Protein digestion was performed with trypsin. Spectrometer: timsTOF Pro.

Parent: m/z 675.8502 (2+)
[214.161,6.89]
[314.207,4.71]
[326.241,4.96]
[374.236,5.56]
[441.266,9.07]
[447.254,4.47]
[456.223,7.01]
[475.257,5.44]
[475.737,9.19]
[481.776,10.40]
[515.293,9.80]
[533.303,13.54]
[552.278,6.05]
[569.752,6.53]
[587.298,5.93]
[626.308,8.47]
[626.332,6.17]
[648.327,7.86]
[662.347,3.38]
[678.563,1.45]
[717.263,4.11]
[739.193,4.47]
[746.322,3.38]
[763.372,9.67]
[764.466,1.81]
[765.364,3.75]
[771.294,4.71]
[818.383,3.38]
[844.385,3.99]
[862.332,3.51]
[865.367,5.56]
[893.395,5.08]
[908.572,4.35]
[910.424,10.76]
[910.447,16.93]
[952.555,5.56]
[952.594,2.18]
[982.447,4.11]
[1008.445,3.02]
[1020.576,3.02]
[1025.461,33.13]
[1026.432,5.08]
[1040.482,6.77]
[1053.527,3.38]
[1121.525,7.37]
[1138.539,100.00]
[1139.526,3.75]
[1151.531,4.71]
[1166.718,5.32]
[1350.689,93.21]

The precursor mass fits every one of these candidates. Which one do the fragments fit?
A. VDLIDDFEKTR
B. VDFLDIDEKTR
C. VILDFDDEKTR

Option: C; peptide: VILDFDDEKTR.

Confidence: 0.99
Fragment annotation: y9 1138.54, p 1350.69, y8 1025.46, y4 533.30, y7 910.42, y4-H2O 515.29, y6 763.37, b4 441.27, y10++ 626.31, y5 648.33, y9-NH3 1121.53, y7-NH3 893.40, b3 326.24, y6-NH3 746.32, b7 818.38, y8-NH3 1008.45